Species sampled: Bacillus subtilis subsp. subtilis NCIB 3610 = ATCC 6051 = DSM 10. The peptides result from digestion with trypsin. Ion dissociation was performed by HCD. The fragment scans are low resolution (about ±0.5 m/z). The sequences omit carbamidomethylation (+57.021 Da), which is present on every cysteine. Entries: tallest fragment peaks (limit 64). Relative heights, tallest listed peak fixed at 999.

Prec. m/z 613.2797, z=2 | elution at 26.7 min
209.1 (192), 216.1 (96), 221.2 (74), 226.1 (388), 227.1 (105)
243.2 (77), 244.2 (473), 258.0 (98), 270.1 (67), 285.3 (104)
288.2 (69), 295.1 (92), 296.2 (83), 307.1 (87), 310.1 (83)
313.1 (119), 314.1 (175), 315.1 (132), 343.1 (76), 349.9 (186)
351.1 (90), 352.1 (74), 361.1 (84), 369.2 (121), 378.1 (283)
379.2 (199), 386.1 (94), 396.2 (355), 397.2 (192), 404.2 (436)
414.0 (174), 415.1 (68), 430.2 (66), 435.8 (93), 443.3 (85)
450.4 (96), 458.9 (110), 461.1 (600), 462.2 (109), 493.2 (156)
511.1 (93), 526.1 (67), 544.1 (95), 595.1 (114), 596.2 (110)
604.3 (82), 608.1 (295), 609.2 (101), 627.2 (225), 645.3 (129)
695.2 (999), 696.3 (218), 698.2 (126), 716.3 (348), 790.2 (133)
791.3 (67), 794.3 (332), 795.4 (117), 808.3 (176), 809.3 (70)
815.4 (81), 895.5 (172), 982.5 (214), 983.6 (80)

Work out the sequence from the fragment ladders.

In neutral form, the 2+ precursor at m/z 613.2797 has a mass of 1224.545 Da.

We read the y series from the C-terminus, starting from water plus a proton (19.018):
y2 307.1: +288.1 = a gap that may be C(+57.02) + K/Q (this step gives no order)
y3 404.2: +97.1 = P
y4 461.1: +56.9 = G
y5 608.1: +147.0 = F
y6 695.2: +87.1 = S
y7 794.3: +99.1 = V
y8 895.5: +101.2 = T
y9 982.5: +87.0 = S
Remainder from the last y ion to MH+: 243.1 = a gap that may be D + K/Q, or E + N, or G + W, or R + S (this step gives no order)

From these steps alone: {243.1}STVSFGP{288.1}.

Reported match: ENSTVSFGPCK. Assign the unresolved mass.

EN weighs 243.086, for the gap of 243.1.
C[Carbamidomethyl]K weighs 288.126, for the gap of 288.1.
Total: 1224.544 Da calculated, 1224.545 Da from the precursor.

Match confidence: 0.99
Matched peaks: 695.2 [y6]; 461.1 [y4]; 244.2 [b2]; 404.2 [y3]; 226.1 [b2-18]; 794.3 [y7]; 608.1 [y5]; 696.3 [y6 13C]; 982.5 [y9]; 314.1 [b3-17]; 414.0 [b4-18]; 895.5 [y8]; 313.1 [b3-18]; 795.4 [y7 13C]; 462.2 [y4 13C]; 609.2 [y5 13C]; 216.1 [a2]; 386.1 [y3-18]; 307.1 [y2]; 443.3 [y4-18]; 604.3 [p-18^2]; 983.6 [y9 13C]